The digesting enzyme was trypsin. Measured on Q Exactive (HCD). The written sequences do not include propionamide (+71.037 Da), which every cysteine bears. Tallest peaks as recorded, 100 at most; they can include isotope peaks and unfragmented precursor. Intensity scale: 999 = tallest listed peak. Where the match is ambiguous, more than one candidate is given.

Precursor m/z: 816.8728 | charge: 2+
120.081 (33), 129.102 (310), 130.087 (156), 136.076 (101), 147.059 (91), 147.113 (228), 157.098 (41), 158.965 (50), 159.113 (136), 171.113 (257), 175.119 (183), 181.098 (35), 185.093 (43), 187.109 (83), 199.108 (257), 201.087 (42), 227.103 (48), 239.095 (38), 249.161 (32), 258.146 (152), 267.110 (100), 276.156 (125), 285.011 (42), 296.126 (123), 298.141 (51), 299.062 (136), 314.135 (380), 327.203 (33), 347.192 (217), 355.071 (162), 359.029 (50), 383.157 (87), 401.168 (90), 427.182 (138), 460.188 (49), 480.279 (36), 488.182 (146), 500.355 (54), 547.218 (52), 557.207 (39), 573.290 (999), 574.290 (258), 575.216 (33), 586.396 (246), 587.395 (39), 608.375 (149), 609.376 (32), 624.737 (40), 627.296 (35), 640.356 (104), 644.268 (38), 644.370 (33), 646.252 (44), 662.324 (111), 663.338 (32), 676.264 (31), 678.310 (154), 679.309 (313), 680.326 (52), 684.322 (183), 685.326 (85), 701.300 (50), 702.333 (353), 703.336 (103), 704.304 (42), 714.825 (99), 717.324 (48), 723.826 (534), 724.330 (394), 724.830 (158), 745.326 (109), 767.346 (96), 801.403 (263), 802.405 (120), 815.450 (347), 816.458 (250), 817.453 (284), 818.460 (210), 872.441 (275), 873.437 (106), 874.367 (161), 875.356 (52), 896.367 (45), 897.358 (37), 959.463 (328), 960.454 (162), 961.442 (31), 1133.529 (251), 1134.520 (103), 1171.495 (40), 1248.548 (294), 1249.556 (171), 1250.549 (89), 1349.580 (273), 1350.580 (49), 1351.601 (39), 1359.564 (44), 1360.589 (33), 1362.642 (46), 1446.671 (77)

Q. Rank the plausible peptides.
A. VSPTDCSAVEPEAEK
Chance of being right: 99%

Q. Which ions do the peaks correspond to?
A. y1-H2O 129.102, y1-NH3 130.087, y1 147.113, int SP-CO 157.098, a2 159.113, int AV 171.113, int PT-H2O 181.098, int SP 185.093, b2 187.109, int PT 199.108, int EA 201.087, int EP 227.103, y2-H2O 258.146, y2 276.156, int PTD-H2O 296.126, int PEA 298.141, int PTD 314.135, y3 347.192, int SPTD 401.168, int EPEA 427.182, int PTDC 488.182, y5 573.290, y5 iso1 574.290, int PTDCS 575.216, int PTDCSA 646.252, y6-H2O 684.322, y6-H2O iso1 685.326, y6 702.333, y6 iso1 703.336, y13-H2O^2+ 714.825, y13^2+ 723.826, y13^2+ iso1 724.330, y13^2+ iso2 724.830, y14^2+ 767.346, y7 801.403, y7 iso1 802.405, y8 872.441, y8 iso1 873.437, y9 959.463, y10 1133.529, y11 1248.548, y11 iso1 1249.556, y11 iso2 1250.549, y12 1349.580, y12 iso1 1350.580